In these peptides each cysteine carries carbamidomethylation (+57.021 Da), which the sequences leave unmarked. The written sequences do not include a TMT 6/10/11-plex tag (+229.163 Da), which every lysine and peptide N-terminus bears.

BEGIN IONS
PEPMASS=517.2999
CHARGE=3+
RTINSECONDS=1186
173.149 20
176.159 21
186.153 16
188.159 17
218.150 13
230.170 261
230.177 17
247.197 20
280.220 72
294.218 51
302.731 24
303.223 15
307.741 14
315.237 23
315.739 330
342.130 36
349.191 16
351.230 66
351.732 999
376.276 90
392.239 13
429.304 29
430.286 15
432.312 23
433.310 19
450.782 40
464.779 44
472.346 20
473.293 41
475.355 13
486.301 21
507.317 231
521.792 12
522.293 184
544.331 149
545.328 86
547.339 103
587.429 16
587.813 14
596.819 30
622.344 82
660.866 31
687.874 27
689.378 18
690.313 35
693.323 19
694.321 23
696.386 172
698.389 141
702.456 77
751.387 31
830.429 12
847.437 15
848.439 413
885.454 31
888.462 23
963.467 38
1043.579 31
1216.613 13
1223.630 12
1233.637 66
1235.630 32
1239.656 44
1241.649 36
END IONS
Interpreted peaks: 230.170: whole tag | 294.218: b1(2+) | 342.130: int. DPE | 351.732: b2(2+) | 376.276: y1 | 464.779: b4(2+) | 507.317: y2 | 522.293: b5(2+) | 587.429: b1 | 587.813: b6(2+) | 622.344: y3 | 702.456: b2 | 751.387: y4 | 830.429: y5-H2O | 848.439: y5 | 963.467: y6 | 1043.579: b5
Top hit: KDPEDMK
Certainty: 0.99
PTMs: only the fixed ones
Calculated monoisotopic mass: 1548.8790 Da
Error: -0.7 ppm
Cleavages seen: 6 of 6
Order not fixed by the main ion series: none

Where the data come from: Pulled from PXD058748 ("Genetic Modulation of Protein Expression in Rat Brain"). The sample is from Rattus norvegicus. Digested with trypsin. MS/MS on Orbitrap Fusion, fragmentation by HCD.